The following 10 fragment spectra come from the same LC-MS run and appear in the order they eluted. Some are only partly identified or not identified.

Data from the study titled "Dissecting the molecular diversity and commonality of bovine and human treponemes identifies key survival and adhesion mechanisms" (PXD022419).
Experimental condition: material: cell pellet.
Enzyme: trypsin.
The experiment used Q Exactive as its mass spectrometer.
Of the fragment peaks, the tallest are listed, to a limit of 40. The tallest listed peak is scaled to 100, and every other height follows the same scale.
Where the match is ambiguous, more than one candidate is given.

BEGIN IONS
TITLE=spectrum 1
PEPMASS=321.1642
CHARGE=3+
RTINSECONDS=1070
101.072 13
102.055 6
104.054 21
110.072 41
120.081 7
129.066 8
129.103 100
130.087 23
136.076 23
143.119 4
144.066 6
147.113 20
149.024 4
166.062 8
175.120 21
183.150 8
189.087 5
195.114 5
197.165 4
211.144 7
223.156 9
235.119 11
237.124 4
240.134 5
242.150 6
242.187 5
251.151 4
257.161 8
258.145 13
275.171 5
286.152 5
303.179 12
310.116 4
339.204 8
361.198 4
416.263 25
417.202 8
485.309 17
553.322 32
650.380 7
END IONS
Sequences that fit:
1) TAHGDYGIK	low, 60%
Observed mass: 960.471 Da
Matched peaks: y1+ 147.113, y1-H2O+ 129.103, y1-NH3+ 130.087, y2-H2O+ 242.187, int HGD 310.116, immonium H 110.072, immonium Y 136.076

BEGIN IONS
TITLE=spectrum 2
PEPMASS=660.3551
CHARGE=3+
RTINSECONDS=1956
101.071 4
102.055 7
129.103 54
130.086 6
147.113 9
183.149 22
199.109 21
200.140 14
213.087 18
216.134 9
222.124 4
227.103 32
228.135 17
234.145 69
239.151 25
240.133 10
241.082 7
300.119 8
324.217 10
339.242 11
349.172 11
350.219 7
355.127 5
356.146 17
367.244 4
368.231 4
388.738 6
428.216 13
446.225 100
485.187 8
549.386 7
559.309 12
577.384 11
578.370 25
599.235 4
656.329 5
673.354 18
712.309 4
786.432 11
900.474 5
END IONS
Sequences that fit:
1) QKKPIPEEENLNLPDSK	very high, 99%
Share of listed intensity explained: 89%
Observed mass: 1978.043 Da
Matched peaks: y1+ 147.113, y2+ 234.145, y3+ 349.172, y4+ 446.225, y5+ 559.309, y6+ 673.354, y7+ 786.432, y8+ 900.474, y1-H2O+ 129.103, y1-NH3+ 130.086, y2-H2O+ 216.134, y4-H2O+ 428.216, y6-NH3+ 656.329, b2-H2O+ 239.151, b2-NH3+ 240.133, b3-H2O+ 367.244, b3-NH3+ 368.231, b5-H2O+ 577.384, b5-NH3+ 578.370, a1+ 101.071, int PE-CO 199.109, int NL-CO 200.140, int PD 213.087, int PE 227.103, int NL 228.135, int PDS 300.119, int KPI 339.242, int PEE 356.146, int PEEE 485.187, int PEEEN 599.235, immonium E 102.055

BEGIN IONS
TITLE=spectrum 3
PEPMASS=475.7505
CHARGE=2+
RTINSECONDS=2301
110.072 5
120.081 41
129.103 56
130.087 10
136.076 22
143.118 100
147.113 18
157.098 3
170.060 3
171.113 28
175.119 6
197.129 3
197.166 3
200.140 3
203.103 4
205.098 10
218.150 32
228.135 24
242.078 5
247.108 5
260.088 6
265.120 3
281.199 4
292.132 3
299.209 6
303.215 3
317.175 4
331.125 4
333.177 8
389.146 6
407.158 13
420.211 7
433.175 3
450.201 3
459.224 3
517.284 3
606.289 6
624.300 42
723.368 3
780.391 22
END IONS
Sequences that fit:
1) GIGVFGSDAK	very high, 99%
Share of listed intensity explained: 84%
Observed mass: 949.486 Da
Matched peaks: y1+ 147.113, y2+ 218.150, y3+ 333.177, y4+ 420.211, y6+ 624.300, y7+ 723.368, y8+ 780.391, b2+ 171.113, b3+ 228.135, y1-H2O+ 129.103, y1-NH3+ 130.087, y5-H2O+ 459.224, y6-H2O+ 606.289, a2+ 143.118, a3+ 200.140, int GV 157.098, int FG 205.098, int GSD-H2O 242.078, int GSD 260.088, int FGS 292.132, int GSDA 331.125, int FGSD 407.158, immonium F 120.081

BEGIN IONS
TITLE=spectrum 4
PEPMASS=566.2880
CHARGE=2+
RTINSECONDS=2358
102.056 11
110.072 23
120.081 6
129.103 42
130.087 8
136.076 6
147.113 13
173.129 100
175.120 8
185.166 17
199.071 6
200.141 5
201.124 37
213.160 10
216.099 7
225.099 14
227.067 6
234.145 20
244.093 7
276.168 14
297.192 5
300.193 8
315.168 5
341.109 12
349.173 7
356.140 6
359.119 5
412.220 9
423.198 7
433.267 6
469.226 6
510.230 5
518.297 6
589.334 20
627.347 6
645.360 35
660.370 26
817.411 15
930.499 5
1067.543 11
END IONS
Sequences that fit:
1) EDNLAALETR	very high, 99%
Share of listed intensity explained: 19%
Observed mass: 1130.561 Da
Matched peaks: y1+ 175.120, y2+ 276.168, y4+ 518.297, y5+ 589.334, y6+ 660.370, b3+ 359.119, b2-H2O+ 227.067, b3-H2O+ 341.109, a1+ 102.056
Probable second peptide in the scan: SLVLMSHLGDPAKDSK, 3+, precursor 566.64. Ions: y1+ 147.113, b2+ 201.124, y2+ 234.145, b3+ 300.193, y3+ 349.173, y6+ 645.360, y8+ 817.411, y9+ 930.499

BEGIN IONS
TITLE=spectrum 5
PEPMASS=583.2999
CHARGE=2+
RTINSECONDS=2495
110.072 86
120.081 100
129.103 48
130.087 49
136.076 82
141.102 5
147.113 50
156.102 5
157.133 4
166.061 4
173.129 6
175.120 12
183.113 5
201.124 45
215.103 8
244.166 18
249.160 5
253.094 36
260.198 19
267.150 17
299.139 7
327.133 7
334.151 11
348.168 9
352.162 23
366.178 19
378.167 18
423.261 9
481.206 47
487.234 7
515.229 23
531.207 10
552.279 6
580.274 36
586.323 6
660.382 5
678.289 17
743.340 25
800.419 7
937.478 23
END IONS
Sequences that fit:
1) DIHDVYYLK	moderate, 70%
2) DIHDVYYIK	very low, 25%
Observed mass: 1164.585 Da
Matched peaks (top candidate): y1+ 147.113, y2+ 260.198, y3+ 423.261, y4+ 586.323, y6+ 800.419, y7+ 937.478, b3+ 366.178, b4+ 481.206, b5+ 580.274, b6+ 743.340, y1-H2O+ 129.103, y1-NH3+ 130.087, b3-H2O+ 348.168, a2+ 201.124, a5+ 552.279, int DV 215.103, int HD 253.094, int YY-CO 299.139, int YY 327.133, int HDV 352.162, int DVY 378.167, int HDVY 515.229, immonium H 110.072, immonium Y 136.076

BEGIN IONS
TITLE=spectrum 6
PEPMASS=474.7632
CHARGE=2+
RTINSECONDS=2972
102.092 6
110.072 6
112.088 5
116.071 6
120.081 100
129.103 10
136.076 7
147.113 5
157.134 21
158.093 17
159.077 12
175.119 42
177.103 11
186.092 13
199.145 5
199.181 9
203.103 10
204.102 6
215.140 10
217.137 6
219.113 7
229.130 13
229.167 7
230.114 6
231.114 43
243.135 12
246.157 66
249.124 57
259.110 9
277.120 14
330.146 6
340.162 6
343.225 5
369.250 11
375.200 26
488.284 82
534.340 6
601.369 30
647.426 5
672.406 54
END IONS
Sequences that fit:
1) EFAILEAR	very high, 99%
Share of listed intensity explained: 71%
Observed mass: 947.512 Da
Matched peaks: y1+ 175.119, y2+ 246.157, y3+ 375.200, y4+ 488.284, y5+ 601.369, y6+ 672.406, b2+ 277.120, y1-NH3+ 158.093, y2-NH3+ 229.130, b2-H2O+ 259.110, b3-H2O+ 330.146, a2+ 249.124, int LE-CO 215.140, int FA 219.113, int LE 243.135, immonium R-NH3 112.088, immonium F 120.081

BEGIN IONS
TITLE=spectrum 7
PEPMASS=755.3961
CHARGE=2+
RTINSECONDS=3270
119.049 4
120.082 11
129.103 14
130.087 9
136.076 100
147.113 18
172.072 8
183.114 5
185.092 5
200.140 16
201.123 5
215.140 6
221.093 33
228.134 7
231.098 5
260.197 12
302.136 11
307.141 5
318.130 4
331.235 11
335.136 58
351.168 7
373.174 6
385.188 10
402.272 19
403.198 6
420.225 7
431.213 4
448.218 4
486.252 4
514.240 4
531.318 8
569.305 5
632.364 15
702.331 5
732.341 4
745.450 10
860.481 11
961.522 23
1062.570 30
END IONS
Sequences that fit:
1) YGNLTTDITEAALK	very high, 99%
Share of listed intensity explained: 86%
Observed mass: 1508.778 Da
Matched peaks: y1+ 147.113, y2+ 260.197, y3+ 331.235, y4+ 402.272, y5+ 531.318, y6+ 632.364, y7+ 745.450, y8+ 860.481, y9+ 961.522, y10+ 1062.570, b2+ 221.093, b3+ 335.136, b4+ 448.218, y1-H2O+ 129.103, y1-NH3+ 130.087, a3+ 307.141, a4+ 420.225, int GN 172.072, int NL-CO 200.140, int LT 215.140, int NL 228.134, int TE 231.098, int TEA 302.136, int TTD 318.130, int TEAA 373.174, int LTTD 431.213, immonium Y 136.076

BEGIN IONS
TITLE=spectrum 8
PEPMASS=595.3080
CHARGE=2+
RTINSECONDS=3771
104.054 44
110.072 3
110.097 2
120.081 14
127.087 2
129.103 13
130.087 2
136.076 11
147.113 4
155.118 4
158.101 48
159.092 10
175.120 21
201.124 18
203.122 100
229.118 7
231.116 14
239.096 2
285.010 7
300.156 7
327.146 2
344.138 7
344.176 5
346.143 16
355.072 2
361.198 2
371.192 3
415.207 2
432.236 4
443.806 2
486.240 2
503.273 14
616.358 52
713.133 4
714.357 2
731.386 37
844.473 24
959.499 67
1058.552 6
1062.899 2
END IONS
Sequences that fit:
1) MVDIDLAAWR	very high, 99%
Share of listed intensity explained: 76%
Observed mass: 1188.601 Da
Matched peaks: y1+ 175.120, y2+ 361.198, y3+ 432.236, y4+ 503.273, y5+ 616.358, y6+ 731.386, y7+ 844.473, y8+ 959.499, b2+ 231.116, b3+ 346.143, y2-NH3+ 344.176, y3-NH3+ 415.207, y6-NH3+ 714.357, a2+ 203.122, int DI-CO 201.124, int DI 229.118, int DLA 300.156, int DLAA 371.192, immonium M 104.054, immonium W 159.092

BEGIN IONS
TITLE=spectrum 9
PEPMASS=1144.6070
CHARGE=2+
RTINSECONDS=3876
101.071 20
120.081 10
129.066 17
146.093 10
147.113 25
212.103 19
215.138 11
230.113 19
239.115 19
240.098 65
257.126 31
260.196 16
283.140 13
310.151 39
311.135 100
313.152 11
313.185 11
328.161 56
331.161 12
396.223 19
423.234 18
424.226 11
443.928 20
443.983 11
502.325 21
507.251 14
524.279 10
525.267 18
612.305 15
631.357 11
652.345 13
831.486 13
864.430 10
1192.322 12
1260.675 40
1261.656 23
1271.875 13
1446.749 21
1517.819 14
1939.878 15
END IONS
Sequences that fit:
1) QQALTQTASVGETAATVEEIIK	high, 90%
Share of listed intensity explained: 76%
Observed mass: 2287.199 Da
Matched peaks: y1+ 147.113, y2+ 260.196, y4+ 502.325, y5+ 631.357, y7+ 831.486, y12+ 1260.675, y14+ 1446.749, y15+ 1517.819, b2+ 257.126, b3+ 328.161, b2-H2O+ 239.115, b2-NH3+ 240.098, b3-H2O+ 310.151, b3-NH3+ 311.135, b4-H2O+ 423.234, b4-NH3+ 424.226, b5-H2O+ 524.279, b5-NH3+ 525.267, b6-H2O+ 652.345, a1+ 101.071, int TQ-H2O 212.103, int LT 215.138, int TQ 230.113, int TQT-H2O 313.152, int QAL 313.185, int TQT 331.161

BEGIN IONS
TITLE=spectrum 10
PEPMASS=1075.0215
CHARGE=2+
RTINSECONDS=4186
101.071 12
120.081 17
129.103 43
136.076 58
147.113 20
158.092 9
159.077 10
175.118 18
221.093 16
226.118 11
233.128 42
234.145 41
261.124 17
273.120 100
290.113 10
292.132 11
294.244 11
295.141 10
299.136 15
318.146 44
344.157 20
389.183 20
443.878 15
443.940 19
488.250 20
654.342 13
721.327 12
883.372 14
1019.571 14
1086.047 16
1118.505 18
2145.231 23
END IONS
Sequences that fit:
1) TGNAPYGAVTVMDFAGSYISK	high, 90%
Share of listed intensity explained: 68%
Observed mass: 2148.028 Da
Matched peaks: y1+ 147.113, y2+ 234.145, y6+ 654.342, b2+ 159.077, b3+ 273.120, b4+ 344.157, y1-H2O+ 129.103, int YG 221.093, int PY-CO 233.128, int PY 261.124, int YGA 292.132, int PYG 318.146, int APYG 389.183, int PYGAV 488.250, immonium F 120.081, immonium Y 136.076